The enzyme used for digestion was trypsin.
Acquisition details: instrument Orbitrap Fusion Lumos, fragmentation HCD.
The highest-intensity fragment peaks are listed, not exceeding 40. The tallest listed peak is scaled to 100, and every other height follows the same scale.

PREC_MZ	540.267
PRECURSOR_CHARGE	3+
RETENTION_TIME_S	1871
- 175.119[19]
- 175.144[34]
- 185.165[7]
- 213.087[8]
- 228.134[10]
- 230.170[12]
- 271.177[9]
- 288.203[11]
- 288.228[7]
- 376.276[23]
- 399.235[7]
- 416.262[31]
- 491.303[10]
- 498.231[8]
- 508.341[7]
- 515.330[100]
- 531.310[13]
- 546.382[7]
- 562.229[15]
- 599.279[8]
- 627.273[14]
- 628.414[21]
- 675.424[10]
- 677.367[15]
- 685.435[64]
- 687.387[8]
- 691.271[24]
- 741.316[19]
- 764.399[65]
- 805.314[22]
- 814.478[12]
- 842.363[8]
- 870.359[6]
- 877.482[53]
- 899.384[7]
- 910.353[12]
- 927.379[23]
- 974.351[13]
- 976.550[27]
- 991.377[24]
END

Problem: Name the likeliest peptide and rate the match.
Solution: M[Oxidation]REEENEGIVQLR
Est. probability: 99%
Next best: none

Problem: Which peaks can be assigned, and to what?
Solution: 175.119: y1+ | 228.134: VQ internal | 271.177: y2-NH3+ | 288.203: y2+ | 399.235: y3-NH3+ | 416.262: y3+ | 498.231: b4-CH4SO+ | 515.330: y4+ | 562.229: b4+ | 627.273: b5-CH4SO+ | 628.414: y5+ | 685.435: y6+ | 691.271: b5+ | 741.316: b6-CH4SO+ | 805.314: b6+ | 814.478: y7+ | 870.359: b7-CH4SO+ | 927.379: b8-CH4SO+ | 974.351: b8-NH3+ | 991.377: b8+

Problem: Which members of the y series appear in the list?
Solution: y1, y2, y3, y4, y5, y6 and y7.

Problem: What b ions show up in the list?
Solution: b4, b5, b6 and b8.